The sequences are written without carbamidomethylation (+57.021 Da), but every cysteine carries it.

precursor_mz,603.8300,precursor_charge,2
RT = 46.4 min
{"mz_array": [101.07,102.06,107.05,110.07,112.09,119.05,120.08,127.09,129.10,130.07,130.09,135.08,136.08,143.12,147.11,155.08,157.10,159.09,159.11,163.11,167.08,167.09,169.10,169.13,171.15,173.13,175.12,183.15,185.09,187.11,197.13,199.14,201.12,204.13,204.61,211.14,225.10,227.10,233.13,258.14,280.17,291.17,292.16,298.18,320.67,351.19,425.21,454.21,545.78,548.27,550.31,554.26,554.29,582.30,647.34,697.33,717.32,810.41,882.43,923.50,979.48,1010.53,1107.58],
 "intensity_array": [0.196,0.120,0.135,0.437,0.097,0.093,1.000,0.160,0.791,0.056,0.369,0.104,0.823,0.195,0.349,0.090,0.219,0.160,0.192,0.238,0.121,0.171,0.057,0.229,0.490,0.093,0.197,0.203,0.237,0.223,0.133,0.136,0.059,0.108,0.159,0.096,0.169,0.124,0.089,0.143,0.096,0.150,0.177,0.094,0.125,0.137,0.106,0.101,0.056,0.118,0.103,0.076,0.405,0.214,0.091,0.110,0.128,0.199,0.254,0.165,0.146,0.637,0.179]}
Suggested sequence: VPSILDWVQK with a sodium ion in place of a proton (+21.982 Da) (unlocalised) [probable, 90%]
From protein: Haptoglobin (LOC100067869, F6XWM5) | Location: 352-361 | Protein's organism: Equus caballus
Matched peaks:
  147.11 y_1 +K
  697.33 y_5
  810.41 y_6 +L
  923.50 y_7 +I
  1010.53 y_8 +S
  1107.58 y_9 +P
  554.29 y_9 2+
  197.13 b_2 +VP
  647.34 b_6
  129.10 y_1-H2O
  130.09 y_1-NH3
  258.14 y_2-NH3
  545.78 y_9-NH3 2+
  169.13 a_2
  280.17 int. PSI-H2O
  298.18 int. PSI
  548.27 int. PSILD[Cation:Na]
  101.07 imm(Q)
  159.09 imm(W)

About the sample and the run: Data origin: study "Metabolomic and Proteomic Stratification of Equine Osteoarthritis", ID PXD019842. Sample organism: Equus caballus. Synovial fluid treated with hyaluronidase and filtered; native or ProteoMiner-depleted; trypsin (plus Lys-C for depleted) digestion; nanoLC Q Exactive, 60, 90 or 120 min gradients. Sample details: material: synovial fluid; extract: native (no depletion). The digestion used trypsin. Instrument | Q Exactive.